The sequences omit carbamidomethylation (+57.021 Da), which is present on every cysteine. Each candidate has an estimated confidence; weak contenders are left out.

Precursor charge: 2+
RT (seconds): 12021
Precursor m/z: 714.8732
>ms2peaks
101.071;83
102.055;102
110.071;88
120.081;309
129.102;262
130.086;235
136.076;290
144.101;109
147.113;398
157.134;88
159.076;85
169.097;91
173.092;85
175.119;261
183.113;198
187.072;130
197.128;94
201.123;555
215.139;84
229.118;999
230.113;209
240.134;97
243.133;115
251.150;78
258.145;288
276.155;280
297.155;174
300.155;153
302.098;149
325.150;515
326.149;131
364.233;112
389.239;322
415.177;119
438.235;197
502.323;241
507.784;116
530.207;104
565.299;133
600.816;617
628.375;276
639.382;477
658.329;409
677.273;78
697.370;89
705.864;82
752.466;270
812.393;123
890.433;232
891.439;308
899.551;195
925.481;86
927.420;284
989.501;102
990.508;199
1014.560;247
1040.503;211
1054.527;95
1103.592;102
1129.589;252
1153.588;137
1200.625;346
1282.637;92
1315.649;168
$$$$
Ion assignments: [(102.055, "imm E"), (110.071, "imm H"), (120.081, "imm F"), (129.102, "y1-H2O+"), (130.086, "y1-NH3+"), (147.113, "y1+"), (159.076, "internal DA-CO"), (187.072, "internal DA"), (201.123, "a2+"), (215.139, "internal IE-CO"), (229.118, "b2+"), (243.133, "internal IE"), (251.150, "internal LH"), (258.145, "y2-H2O+"), (276.155, "y2+"), (300.155, "b3+"), (302.098, "internal DAD"), (364.233, "internal LHI"), (389.239, "y3+"), (415.177, "b4+"), (502.323, "y4+"), (507.784, "y8++"), (530.207, "b5+"), (565.299, "y9++"), (600.816, "y10++"), (639.382, "y5+"), (658.329, "y11++"), (677.273, "b6+"), (705.864, "precursor-H2O++"), (752.466, "y6+"), (927.420, "b8+"), (1014.560, "y8+"), (1040.503, "b9+"), (1129.589, "y9+"), (1153.588, "b10+"), (1200.625, "y10+"), (1282.637, "b11+"), (1315.649, "y11+")]
Peptide: LDADDFLHIIEK
Confidence: high
Modifications: none
Molecular formula: C65H101N15O21
Calculated monoisotopic mass: 1427.7296 Da
Mass error: +1.5 ppm
Stretches of unproven order: none

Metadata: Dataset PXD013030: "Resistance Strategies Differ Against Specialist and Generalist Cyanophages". Conditions of this sample: organism: Synechococcus; treatment: cyanophage infection. The proteins underwent trypsin digestion. These are HCD spectra acquired on Q Exactive.